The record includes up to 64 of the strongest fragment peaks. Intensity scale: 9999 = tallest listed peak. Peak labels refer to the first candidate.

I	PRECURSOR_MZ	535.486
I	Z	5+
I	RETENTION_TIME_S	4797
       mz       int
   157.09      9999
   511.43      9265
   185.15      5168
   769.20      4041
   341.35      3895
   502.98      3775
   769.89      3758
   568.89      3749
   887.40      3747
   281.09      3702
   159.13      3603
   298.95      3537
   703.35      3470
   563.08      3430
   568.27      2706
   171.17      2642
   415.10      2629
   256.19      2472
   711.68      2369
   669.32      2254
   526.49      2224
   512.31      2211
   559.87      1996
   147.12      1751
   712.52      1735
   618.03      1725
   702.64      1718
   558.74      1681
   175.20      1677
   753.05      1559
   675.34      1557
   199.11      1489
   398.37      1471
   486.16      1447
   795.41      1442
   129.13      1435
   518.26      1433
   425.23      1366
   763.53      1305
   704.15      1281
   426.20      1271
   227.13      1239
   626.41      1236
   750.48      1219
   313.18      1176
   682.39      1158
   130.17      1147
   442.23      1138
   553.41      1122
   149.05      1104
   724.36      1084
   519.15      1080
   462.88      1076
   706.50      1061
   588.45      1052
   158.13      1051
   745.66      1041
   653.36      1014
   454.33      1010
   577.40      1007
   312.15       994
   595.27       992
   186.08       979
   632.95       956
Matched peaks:
175.20 y1
312.15 y2
425.23 y3
553.41 y4
682.39 y5
795.41 y6
462.88 y7(2+)
769.20 y19(3+)
185.15 b2
256.19 b3
563.08 b11(2+)
769.89 b14(2+)
157.09 a2 or y1-18
398.37 y6(2+) or a5
511.43 y8(2+) or y12-18(3+)
159.13 imm(W)
Candidates, best first:
* ALAIGPQESKEEWVNPELEKLHR: 0.99
Order not fixed by the main ion series: A1-L2, G5-E11, E12-V14, N15-P16

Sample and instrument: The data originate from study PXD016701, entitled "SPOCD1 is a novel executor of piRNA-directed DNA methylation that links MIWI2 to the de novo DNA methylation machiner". The sample was sourced from Mus musculus. Recorded for this sample: material: foetal testis; time: embryonic day 16.5; genotype: wild type; treatment: benzonase; extract: anti-HA immunoprecipitation. Cleavage enzyme: trypsin. Instrument: Orbitrap Fusion Lumos (fragmentation by HCD). Fragment m/z values are accurate only to about 0.5.